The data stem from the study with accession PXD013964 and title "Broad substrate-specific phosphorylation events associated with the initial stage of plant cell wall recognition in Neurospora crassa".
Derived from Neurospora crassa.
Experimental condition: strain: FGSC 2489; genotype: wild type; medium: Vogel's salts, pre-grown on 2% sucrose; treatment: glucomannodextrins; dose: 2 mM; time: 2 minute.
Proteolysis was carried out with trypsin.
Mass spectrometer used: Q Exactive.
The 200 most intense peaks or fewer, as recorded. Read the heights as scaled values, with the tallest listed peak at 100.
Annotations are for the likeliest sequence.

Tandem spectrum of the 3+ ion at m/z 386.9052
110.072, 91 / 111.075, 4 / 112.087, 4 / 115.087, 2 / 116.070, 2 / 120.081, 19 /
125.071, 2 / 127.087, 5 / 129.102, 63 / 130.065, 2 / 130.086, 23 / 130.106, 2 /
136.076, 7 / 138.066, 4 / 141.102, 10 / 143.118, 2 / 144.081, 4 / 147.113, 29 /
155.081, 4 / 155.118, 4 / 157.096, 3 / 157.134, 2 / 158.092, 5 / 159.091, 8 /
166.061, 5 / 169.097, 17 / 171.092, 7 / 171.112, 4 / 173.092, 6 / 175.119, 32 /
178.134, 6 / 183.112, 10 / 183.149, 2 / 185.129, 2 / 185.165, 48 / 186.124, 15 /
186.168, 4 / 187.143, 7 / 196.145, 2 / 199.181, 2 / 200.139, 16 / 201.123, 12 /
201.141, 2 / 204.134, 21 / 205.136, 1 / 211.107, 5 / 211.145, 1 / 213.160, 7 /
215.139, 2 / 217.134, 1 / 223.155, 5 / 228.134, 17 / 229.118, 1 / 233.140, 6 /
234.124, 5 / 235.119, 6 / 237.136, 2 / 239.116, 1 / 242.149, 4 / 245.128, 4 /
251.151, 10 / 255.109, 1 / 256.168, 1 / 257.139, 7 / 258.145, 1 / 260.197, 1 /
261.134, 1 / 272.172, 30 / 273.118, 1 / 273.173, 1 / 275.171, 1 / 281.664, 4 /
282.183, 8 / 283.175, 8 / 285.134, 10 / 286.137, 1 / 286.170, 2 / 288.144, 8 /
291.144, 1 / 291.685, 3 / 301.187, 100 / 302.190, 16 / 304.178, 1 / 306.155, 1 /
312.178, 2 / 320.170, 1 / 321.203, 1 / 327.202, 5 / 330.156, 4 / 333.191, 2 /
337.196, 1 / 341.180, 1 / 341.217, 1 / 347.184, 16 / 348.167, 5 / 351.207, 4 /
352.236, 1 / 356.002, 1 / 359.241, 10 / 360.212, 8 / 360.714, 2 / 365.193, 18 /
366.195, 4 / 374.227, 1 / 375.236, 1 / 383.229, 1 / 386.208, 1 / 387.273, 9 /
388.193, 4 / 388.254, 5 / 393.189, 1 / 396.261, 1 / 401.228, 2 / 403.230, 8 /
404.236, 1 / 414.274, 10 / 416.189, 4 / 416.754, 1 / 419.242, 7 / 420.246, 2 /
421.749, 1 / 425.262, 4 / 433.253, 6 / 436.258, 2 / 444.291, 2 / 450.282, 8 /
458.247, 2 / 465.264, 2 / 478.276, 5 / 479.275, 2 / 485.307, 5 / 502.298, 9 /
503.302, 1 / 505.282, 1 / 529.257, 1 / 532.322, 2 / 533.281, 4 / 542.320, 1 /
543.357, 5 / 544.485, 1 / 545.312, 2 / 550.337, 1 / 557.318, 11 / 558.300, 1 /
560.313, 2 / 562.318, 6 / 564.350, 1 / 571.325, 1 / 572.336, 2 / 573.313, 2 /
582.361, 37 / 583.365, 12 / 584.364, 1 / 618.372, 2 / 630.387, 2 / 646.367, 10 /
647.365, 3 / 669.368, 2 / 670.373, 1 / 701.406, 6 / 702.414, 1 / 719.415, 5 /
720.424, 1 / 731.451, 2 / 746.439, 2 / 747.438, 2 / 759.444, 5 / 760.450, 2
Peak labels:
m/z 110.072: imm H
m/z 111.075: imm H iso1
m/z 129.102: y1-H2O
m/z 130.086: y1-NH3
m/z 130.106: y1-H2O iso1
m/z 147.113: y1
m/z 185.165: a2
m/z 186.124: y2-H2O
m/z 186.168: a2 iso1
m/z 204.134: y2
m/z 205.136: y2 iso1
m/z 213.160: b2
m/z 282.183: int. PAL
m/z 283.175: y6-NH3++
m/z 291.685: y6++
m/z 301.187: y3
m/z 302.190: y3 iso1
m/z 306.155: int. HPA
m/z 327.202: b3
m/z 341.217: int. INL
m/z 360.212: y7++
m/z 360.714: y7++ iso1
m/z 365.193: int. NLH
m/z 366.195: int. NLH iso1
m/z 396.261: y4-H2O
m/z 414.274: y4
m/z 416.754: y8++
m/z 419.242: int. LHPA
m/z 420.246: int. LHPA iso1
m/z 436.258: int. PALPG
m/z 465.264: y9-NH3++
m/z 478.276: int. INLH
m/z 479.275: int. INLH iso1
m/z 485.307: y5
m/z 560.313: b5-NH3
m/z 582.361: y6
m/z 583.365: y6 iso1
m/z 584.364: y6 iso2
m/z 719.415: y7
m/z 720.424: y7 iso1
Possible identities:
- VINLHPALPGK - 99%
PTMs: none | Formula: C54H91N15O13 | Error: +1.5 ppm | Explained intensity: 50% | Bond coverage: 9 of 10 | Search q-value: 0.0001 | Protein match: Phosphoribosylglycinamide formyltransferase (ad-9, Q7SD96) | Taxon: Neurospora crassa | Measured neutral mass: 1157.694 Da | Residues whose order the peaks leave open: V1-I2